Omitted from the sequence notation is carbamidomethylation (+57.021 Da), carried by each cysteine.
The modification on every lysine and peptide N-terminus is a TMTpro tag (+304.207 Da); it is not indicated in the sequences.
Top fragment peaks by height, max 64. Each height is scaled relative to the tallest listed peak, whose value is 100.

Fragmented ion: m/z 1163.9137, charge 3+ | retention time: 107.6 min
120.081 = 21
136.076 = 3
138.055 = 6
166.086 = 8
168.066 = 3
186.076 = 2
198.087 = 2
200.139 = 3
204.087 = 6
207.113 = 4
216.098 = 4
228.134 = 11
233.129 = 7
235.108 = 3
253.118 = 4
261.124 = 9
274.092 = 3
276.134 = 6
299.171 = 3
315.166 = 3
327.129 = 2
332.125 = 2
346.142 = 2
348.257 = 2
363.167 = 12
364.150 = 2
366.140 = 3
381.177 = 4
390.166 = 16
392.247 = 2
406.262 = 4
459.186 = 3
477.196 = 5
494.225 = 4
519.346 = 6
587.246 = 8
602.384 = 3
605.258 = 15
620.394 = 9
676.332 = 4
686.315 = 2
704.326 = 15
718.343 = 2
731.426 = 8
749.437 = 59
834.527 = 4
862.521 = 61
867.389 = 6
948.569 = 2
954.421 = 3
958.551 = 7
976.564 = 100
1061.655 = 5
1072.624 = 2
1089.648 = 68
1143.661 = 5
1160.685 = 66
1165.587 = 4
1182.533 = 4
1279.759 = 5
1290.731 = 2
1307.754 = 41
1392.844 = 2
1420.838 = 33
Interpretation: TLTEINIAFLPYESQVYSLDSADSFQSF (0.90)
Mods: only the fixed ones | Calculated monoisotopic mass: 3488.7200 Da | Precursor error: -0.2 ppm | Intensity explained: 89% | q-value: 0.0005 | Species: Rattus norvegicus | Precursor neutral mass: 3488.719 Da | Peptide ends: one end was not made by the enzyme
Ions assigned:
120.081: immonium F
136.076: immonium Y
166.086: y1
198.087: SQ-H2O internal
200.139: IN-CO internal
216.098: SQ internal
228.134: IN internal
233.129: PY-CO internal
235.108: y2-H2O
253.118: y2
261.124: PY internal
276.134: FQ internal
299.171: NIA internal
315.166: SQV internal
363.167: y3-H2O
364.150: y3-NH3
381.177: y3
390.166: PYE internal
406.262: b1
477.196: PYES internal
519.346: b2
602.384: b3-H2O
605.258: PYESQ internal
620.394: b3
704.326: PYESQV internal
731.426: b4-H2O
749.437: b4
834.527: a5
862.521: b5
948.569: a6
958.551: b6-H2O
976.564: b6
1061.655: a7
1072.624: b7-NH3
1089.648: b7
1143.661: b8-NH3
1160.685: b8
1279.759: a9
1290.731: b9-NH3
1307.754: b9
1392.844: a10
1420.838: b10

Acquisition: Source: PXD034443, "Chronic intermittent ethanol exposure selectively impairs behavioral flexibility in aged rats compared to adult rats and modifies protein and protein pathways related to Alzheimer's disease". The sample originates from Rattus norvegicus. The sample: material: hippocampus; time: aged (70 weeks old at start); tmt mix: ethanol gavage and water gavage rats; fraction: 3. Digestion: trypsin. The mass spectrometer was Q Exactive HF.